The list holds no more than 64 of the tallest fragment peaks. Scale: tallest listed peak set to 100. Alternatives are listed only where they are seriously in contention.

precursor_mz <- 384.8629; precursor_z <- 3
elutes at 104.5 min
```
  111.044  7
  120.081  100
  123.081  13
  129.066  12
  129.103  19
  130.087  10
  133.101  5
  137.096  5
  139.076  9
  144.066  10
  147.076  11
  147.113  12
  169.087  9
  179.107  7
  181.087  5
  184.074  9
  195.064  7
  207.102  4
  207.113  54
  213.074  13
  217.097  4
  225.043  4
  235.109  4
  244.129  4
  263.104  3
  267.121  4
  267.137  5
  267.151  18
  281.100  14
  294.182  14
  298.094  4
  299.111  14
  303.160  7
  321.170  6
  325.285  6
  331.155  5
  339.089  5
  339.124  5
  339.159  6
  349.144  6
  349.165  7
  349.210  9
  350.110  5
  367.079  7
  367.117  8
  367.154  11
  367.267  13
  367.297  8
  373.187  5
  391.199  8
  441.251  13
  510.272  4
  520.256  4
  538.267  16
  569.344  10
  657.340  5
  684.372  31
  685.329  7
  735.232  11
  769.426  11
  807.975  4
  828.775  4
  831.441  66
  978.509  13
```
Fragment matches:
147.11	y1 +K
294.18	y2 +F
441.25	y3 +F
569.34	y4 +K
684.37	y5 +D
831.44	y6 +F
978.51	y7 +F
129.10	y1-H2O
130.09	y1-NH3
147.08	a2
391.20	int(FDK)
538.27	int(FFDK)
120.08	imm(F)
Rank 1: SSFFDKFFK [99%]
Modifications: none | Calculated mass: 1151.5651 Da | Intensity explained: 44% | Bond coverage: 7 of 8 | Protein: Breast carcinoma-amplified sequence 1 (BCAS1, O75363) | Taxon: Homo sapiens | Neutral mass: 1151.567 Da | Order not fixed by the main ion series: none

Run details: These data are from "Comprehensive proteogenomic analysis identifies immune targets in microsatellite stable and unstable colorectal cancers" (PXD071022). Sample: Homo sapiens. The sample: material: primary tumor tissue (colon); clinical group: colorectal adenocarcinoma; extract: HLA class I peptides (W6/32 immunoprecipitation). The spectra come from peptides that were not subjected to protease digestion. Instrument used: Orbitrap Ascend.